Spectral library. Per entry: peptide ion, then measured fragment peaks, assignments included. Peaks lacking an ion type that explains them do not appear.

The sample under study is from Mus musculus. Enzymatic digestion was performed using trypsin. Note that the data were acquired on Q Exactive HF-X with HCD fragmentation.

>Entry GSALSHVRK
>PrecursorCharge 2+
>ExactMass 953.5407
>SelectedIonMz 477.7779
mass/charge	Relative %	Ion
84.081	12	imm K-NH3
86.097	37	imm L/I
110.072	6	imm H
117.066	12	a2
129.102	17	y1-H2O
130.086	5	y1-NH3
145.061	21	b2
147.113	10	y1
157.134	12	AL-CO internal
159.076	4	SA internal
185.129	7	AL internal
198.087	100	b3-H2O
201.124	4	LS internal
216.098	43	b3
270.174	11	y4(2+)
272.161	5	SAL internal
301.186	14	a4
303.214	15	y2
313.690	33	y5(2+)
329.181	9	b4
370.232	38	y6(2+)
396.747	7	y7-H2O(2+)
402.282	22	y3
404.724	11	b8(2+)
405.751	41	y7(2+)
449.267	23	y8(2+)
468.773	25	precursor-H2O(2+)
480.267	7	SHVR internal
539.340	34	y4
608.363	4	y5-H2O
609.348	7	y5-NH3
626.373	82	y5
739.457	22	y6
810.487	7	y7
Estimated confidence: 99%